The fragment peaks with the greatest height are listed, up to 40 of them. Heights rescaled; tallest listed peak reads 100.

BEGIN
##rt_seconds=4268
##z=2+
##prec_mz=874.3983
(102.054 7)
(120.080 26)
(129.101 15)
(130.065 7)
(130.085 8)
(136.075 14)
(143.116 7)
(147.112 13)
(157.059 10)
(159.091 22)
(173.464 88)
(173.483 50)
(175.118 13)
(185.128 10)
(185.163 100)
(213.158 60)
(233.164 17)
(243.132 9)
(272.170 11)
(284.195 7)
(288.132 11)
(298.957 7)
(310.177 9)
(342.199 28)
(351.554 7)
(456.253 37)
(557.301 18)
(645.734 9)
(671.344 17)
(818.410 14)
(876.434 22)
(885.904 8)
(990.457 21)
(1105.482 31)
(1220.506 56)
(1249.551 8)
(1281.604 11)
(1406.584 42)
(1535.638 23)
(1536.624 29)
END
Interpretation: VIEWDDDGFNTPSPR 99%
Elemental formula: C77H110N20O27
Calculated mass: 1746.7849 Da
Error: -1.6 ppm
Backbone bonds with an ion: 11 of 14
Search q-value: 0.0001
Neutral mass: 1746.782 Da
Residues whose order the peaks leave open: V1-I2, D7-G8, P12-S13
Matched peaks: 185.163 -> a2 | 213.158 -> b2 | 1220.506 -> y11 | 1406.584 -> y12 | 456.253 -> y4 | 1105.482 -> y10 | 342.199 -> b3 | 120.080 -> imm(F) | 1535.638 -> y13 | 159.091 -> imm(W) | 990.457 -> y9 | 557.301 -> y5 | 671.344 -> y6 | 818.410 -> y7 | 175.118 -> y1 | 272.170 -> y2 | 243.132 -> int IE | 102.054 -> imm(E)

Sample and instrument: Sample source (organism): Labeo rohita. Experimental condition: material: intestine tissue; treatment: vehicle (PBS injection); time: 48 hours post infection. Proteins were cut into peptides with trypsin. The peptide ions were fragmented by HCD; the mass spectrometer was Orbitrap Fusion.